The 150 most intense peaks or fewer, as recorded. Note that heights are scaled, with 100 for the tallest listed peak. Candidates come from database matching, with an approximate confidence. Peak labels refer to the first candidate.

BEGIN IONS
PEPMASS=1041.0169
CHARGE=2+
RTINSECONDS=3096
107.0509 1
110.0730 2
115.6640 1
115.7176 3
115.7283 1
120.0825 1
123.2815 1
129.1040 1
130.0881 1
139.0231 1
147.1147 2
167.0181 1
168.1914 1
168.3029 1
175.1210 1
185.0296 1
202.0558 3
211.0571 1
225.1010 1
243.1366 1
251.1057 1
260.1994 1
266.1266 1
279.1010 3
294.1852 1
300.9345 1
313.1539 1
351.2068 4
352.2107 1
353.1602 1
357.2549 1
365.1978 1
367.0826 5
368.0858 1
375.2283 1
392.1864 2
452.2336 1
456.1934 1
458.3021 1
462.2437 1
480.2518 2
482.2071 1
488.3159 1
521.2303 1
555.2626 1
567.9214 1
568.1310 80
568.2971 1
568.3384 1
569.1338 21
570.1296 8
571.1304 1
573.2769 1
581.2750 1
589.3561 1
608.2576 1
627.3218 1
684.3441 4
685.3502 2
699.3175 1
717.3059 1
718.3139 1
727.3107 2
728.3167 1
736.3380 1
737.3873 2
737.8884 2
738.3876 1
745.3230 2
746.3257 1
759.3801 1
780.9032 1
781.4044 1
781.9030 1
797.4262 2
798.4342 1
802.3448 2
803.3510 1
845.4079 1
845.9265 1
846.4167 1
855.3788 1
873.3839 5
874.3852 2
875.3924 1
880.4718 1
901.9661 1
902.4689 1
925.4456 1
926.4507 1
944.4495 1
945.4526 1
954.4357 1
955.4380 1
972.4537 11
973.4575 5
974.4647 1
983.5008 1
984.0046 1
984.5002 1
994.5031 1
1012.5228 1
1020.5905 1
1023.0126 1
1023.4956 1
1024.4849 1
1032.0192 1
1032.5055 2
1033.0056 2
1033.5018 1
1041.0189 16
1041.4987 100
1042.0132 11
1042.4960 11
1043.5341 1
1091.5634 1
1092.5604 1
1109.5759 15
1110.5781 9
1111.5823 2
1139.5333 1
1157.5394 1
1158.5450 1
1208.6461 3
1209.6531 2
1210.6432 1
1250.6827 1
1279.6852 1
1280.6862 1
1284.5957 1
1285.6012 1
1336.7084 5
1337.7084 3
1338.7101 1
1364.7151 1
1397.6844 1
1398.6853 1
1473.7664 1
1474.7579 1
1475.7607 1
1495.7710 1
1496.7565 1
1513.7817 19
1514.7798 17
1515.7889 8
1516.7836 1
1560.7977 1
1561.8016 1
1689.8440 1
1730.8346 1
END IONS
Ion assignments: y1 +K = 147.1147 | y2 +F = 294.1852 | y3 +G = 351.2068 | y4 +E = 480.2518 | y5 +F = 627.3218 | y6 +G = 684.3441 | y7 +I = 797.4262 | y9 +SQ = 1012.5228 | y10 +P = 1109.5759 | y11 +V = 1208.6461 | y12 +A = 1279.6852 | y13 +G = 1336.7084 | y14 +H = 1473.7664 | y14^2 = 737.3873 | y15 +S = 1560.7977 | y15^2 = 780.9032 | y16 +E = 1689.8440 | y17^2 +I = 901.9661 | y18^2 +Y = 983.5008 | b2 +DY = 279.1010 | b3 +I = 392.1864 | b4 +E = 521.2303 | b5 +S = 608.2576 | b6 +H = 745.3230 | b7 +G = 802.3448 | b8 +A = 873.3839 | b9 +V = 972.4537 | b12 +PSQ = 1284.5957 | b13 +I = 1397.6844 | b16 +GFE = 1730.8346 | y1-H2O = 129.1040 | y1-NH3 = 130.0881 | y4-H2O = 462.2437 | y9-H2O = 994.5031 | y10-H2O = 1091.5634 | b6-H2O = 727.3107 | b8-H2O = 855.3788 | b9-H2O = 954.4357 | a2 = 251.1057 | p-H2O^2 = 1032.0192 | p-NH3^2 = 1032.5055 | p^2 = 1041.0189 | int HGA = 266.1266 | int PSQ = 313.1539 | int SHGA = 353.1602 | int HGAV = 365.1978 | H immonium = 110.0730 | F immonium = 120.0825 | y3 isotope = 352.2107 | y6 isotope = 685.3502 | b6-H2O isotope = 728.3167 | y14^2 isotope = 737.8884 | y14^2 2nd isotope = 738.3876 | b6 isotope = 746.3257 | y15^2 isotope = 781.4044 | y15^2 2nd isotope = 781.9030 | y7 isotope = 798.4342 | b7 isotope = 803.3510 | b8 isotope = 874.3852 | b8 2nd isotope = 875.3924 | y17^2 isotope = 902.4689 | b9-H2O isotope = 955.4380 | b9 isotope = 973.4575 | b9 2nd isotope = 974.4647 | y18^2 isotope = 984.0046 | y18^2 2nd isotope = 984.5002 | p-NH3^2 isotope = 1033.0056 | p-NH3^2 2nd isotope = 1033.5018 | y10-H2O isotope = 1092.5604 | y10 isotope = 1110.5781 | y10 2nd isotope = 1111.5823 | y11 isotope = 1209.6531 | y12 isotope = 1280.6862 | b12 isotope = 1285.6012 | y13 isotope = 1337.7084 | y13 2nd isotope = 1338.7101 | b13 isotope = 1398.6853 | y14 isotope = 1474.7579 | y14 2nd isotope = 1475.7607 | y15 isotope = 1561.8016
Matches:
1. DYIESHGAVPSQIGFEGFK (99%)
Elemental formula: C95H137N23O30
Bond coverage: 17 of 18
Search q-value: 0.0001
Source protein: Methionine aminopeptidase (map, A0A9Q3SUJ8)
Protein positions: 46-64
Observed mass: 2080.019 Da
Order not fixed by the main ion series: S11-Q12

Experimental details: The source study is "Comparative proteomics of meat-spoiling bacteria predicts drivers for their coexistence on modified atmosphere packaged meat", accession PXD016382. The sample: material: bacterial cells; medium: meat simulation medium; time: exponential growth phase. The sample was digested using trypsin. Instrument used: Q Exactive HF-X. Fragmentation used: HCD.